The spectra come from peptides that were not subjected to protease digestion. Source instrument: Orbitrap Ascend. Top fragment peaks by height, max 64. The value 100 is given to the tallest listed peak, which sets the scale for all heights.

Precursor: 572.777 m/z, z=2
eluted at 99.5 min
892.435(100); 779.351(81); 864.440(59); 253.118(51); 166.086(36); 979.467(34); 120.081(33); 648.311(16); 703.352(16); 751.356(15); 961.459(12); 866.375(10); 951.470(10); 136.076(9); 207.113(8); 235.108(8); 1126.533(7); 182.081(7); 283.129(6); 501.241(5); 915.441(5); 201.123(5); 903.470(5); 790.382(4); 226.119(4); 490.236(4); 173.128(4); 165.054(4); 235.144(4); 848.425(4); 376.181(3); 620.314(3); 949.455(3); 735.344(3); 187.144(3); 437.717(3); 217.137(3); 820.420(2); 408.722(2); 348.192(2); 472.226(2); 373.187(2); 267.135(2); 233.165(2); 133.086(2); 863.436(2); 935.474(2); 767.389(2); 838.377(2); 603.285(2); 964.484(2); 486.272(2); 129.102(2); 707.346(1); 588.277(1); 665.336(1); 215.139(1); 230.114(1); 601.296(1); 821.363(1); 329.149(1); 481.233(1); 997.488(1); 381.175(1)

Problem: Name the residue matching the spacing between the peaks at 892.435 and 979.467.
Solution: Peak-to-peak difference 87.032; matches serine (S), residue mass 87.032.

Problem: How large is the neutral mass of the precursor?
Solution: 1143.539 Da, calculated as (m/z − 1.00728) × 2.

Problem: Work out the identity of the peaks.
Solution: 120.081 -> imm. F | 166.086 -> y1 | 173.128 -> internal-LS-CO | 201.123 -> internal-LS | 230.114 -> b2 | 235.108 -> y2-H2O | 253.118 -> y2 | 348.192 -> y3-H2O | 381.175 -> b6-H2O²⁺ | 437.717 -> b7-H2O²⁺ | 481.233 -> b8-H2O²⁺ | 490.236 -> b8²⁺ | 501.241 -> b4 | 620.314 -> a5 | 648.311 -> b5 | 751.356 -> a6 | 779.351 -> b6 | 864.440 -> a7 | 892.435 -> b7 | 915.441 -> y7 | 951.470 -> a8 | 961.459 -> b8-H2O | 979.467 -> b8

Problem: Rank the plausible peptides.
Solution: TQRDFMLSF - 99%